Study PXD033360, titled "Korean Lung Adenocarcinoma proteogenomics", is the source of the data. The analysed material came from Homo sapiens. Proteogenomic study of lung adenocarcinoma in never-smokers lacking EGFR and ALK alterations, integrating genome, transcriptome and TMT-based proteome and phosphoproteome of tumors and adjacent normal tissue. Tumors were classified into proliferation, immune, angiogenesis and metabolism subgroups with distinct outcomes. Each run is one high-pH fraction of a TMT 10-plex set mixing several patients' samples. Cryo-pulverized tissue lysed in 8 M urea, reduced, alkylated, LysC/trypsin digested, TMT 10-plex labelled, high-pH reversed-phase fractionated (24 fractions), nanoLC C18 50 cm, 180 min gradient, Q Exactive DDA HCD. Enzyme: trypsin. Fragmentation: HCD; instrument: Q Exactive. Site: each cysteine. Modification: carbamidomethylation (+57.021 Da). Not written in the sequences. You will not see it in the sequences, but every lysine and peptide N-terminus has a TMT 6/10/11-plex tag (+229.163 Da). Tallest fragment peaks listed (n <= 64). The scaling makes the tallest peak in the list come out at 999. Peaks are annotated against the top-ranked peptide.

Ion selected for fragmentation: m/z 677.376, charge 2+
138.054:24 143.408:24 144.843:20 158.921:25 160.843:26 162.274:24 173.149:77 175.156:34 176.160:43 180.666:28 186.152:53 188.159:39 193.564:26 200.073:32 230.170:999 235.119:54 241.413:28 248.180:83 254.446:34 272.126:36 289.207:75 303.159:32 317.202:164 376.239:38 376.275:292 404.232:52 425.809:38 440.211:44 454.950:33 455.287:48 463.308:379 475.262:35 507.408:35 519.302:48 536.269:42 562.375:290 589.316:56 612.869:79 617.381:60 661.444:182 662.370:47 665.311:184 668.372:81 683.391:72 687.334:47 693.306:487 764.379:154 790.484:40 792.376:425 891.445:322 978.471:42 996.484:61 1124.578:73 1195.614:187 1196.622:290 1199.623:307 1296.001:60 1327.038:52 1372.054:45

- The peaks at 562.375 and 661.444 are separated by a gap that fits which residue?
  Observed difference: 99.069. Matching residue: valine (V). Residue mass: 99.068.

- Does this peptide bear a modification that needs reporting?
  No, nothing to report.

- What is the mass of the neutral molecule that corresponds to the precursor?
  1352.737 Da, i.e. (m/z − 1.00728) × 2.

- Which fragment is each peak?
  376.275  y1
463.308  y2
562.375  y3
661.444  y4
790.484  y5
317.202  b1
404.232  b2
693.306  b4
792.376  b5
891.445  b6
978.471  b7
289.207  a1
376.239  a2
536.269  a3
665.311  a4
764.379  a5
668.372  p-H2O^2+
230.170  intact tag

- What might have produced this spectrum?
  1. SSCEVVSK [99%]

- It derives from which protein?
  E3 ubiquitin-protein ligase HACE1 (HACE1, Q8IYU2), residues 565 to 572.

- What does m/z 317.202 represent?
  m/z 317.202 is assigned as b1, that is, the first residue (S), charge 1+.